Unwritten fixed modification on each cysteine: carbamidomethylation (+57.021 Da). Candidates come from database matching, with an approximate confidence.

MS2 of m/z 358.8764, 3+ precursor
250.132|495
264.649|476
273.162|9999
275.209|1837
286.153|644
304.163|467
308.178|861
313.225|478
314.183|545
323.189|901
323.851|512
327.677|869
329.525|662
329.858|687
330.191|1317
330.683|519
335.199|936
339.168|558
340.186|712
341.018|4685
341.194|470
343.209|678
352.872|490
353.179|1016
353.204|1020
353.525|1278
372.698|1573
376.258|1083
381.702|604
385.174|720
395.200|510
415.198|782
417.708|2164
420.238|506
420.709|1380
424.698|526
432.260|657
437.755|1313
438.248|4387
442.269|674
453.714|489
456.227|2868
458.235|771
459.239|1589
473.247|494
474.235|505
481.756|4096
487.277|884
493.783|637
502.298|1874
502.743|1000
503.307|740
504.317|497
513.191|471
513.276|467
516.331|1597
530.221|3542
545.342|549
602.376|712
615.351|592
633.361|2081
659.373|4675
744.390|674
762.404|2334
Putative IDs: {"AKLEEQTKK": 0.99}
Mods: none; Chemical formula: C46H83N13O16; Error: -0.7 ppm; Explained intensity: 27%; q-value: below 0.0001; From protein: Protein translocase subunit SecA (secA, Q1D1H8); Taxon: Myxococcus xanthus; Stretches of unproven order: none
Peaks accounted for: y7++ (438.248), y6 (762.404), y5 (633.361), y8++ (502.298), y2 (275.209), y6-H2O++ (372.698), y3 (376.258), prec-NH3+++ (353.204), y8+++ (335.199), y5-H2O++ (308.178), b4 (442.269), y6-H2O (744.390), y8-NH3++ (493.783), y6++ (381.702), y5-H2O (615.351), y4 (504.317), prec-H2O+++ (352.872), b3 (313.225)

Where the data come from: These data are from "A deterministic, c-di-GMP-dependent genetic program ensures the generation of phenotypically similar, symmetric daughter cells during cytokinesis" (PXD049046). The sample is from Myxococcus xanthus. The proteins had been digested by trypsin. Precursors were fragmented using HCD; instrument: Orbitrap Exploris 480.